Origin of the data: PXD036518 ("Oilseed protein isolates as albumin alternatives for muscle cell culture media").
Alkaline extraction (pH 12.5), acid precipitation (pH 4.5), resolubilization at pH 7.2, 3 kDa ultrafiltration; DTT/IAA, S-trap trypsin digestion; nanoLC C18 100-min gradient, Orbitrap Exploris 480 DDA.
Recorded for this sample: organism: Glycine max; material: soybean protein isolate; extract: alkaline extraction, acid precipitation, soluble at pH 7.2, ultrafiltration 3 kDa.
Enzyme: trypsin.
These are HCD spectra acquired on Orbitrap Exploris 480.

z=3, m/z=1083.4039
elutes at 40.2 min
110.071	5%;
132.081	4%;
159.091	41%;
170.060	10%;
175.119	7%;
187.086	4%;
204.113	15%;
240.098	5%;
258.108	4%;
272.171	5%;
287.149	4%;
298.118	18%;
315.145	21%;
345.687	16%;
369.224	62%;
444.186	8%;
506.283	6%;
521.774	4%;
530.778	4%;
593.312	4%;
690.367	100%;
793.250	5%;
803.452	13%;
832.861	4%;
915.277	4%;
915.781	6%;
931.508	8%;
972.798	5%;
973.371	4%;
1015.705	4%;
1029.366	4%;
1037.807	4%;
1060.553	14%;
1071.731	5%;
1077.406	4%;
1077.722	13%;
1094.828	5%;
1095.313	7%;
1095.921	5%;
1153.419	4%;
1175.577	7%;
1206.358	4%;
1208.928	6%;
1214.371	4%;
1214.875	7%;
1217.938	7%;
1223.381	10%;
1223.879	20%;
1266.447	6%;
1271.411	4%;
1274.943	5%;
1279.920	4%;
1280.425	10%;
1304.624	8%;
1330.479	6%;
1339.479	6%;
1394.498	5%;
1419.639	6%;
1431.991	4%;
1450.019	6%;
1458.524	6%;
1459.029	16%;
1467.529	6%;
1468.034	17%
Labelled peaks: 110.071 = imm(H) | 159.091 = imm(W) | 175.119 = y1 | 240.098 = int. QE-H2O | 258.108 = int. QE | 272.171 = y2 | 287.149 = a2 | 298.118 = b2-NH3 | 315.145 = b2 | 345.687 = y6^2 | 369.224 = y3 | 444.186 = b3 | 506.283 = y4 | 521.774 = y9-H2O^2 | 530.778 = y9^2 | 593.312 = y5 | 690.367 = y6 | 803.452 = y7 | 931.508 = y8 | 1060.553 = y9 | 1077.406 = p-H2O^3 | 1077.722 = p-NH3^3 | 1175.577 = y10 | 1208.928 = y20-NH3^2 | 1266.447 = y21-NH3^2 | 1274.943 = y21^2 | 1304.624 = y11 | 1330.479 = y22-NH3^2 | 1394.498 = y23-NH3^2 | 1419.639 = y12 | 1431.991 = b23-NH3^2 | 1458.524 = y24-H2O^2 | 1459.029 = y24-NH3^2 | 1467.529 = y24^2 | 1468.034 = y24^2 M+1
Top hit: WQEQQDEDEDEDEDDEDEQIPSHPPR with a calcium ion in place of two protons (+37.947 Da) (unlocalised) (0.90)
Neutral mass: 3247.190 Da